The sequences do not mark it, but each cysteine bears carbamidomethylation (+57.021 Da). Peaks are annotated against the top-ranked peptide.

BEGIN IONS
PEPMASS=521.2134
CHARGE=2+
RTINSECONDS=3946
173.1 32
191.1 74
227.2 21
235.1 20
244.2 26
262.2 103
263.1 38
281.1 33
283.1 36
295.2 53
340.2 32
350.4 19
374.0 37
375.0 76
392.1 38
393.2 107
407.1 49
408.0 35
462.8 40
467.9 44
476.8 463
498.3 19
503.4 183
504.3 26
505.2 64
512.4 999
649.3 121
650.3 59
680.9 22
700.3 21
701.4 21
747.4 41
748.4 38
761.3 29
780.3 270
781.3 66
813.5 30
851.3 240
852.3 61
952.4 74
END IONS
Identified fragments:
mz,ion
191.1,y2+ +TA
262.2,y3+ +A
393.2,y4+ +M
263.1,b2+ +DF
392.1,b3+ +E
649.3,b5+ +QE
780.3,b6+ +M
851.3,b7+ +A
952.4,b8+ +T
173.1,y2-H2O+
244.2,y3-H2O+
761.3,y7-H2O+
235.1,a2+
512.4,parent-H2O++
781.3,b6+ isotope
852.3,b7+ isotope
Peptide matches:
1. DFEQEMATA - 99%
Modified residues: none; Molecular formula: C43H64N10O18S; Theoretical neutral mass: 1040.4121 Da; Bonds covered: 6 of 8; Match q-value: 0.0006; Precursor neutral mass: 1040.412 Da

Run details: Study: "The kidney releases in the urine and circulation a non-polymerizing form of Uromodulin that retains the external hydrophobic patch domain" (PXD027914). Sample source (organism): Homo sapiens. The sample: method: Orbitrap Fusion Lumos, chymotrypsin digest, CID. Cleavage enzyme: chymotrypsin. Method used for fragmentation: CID. Fragment masses are of low resolution, good to about 0.5 m/z.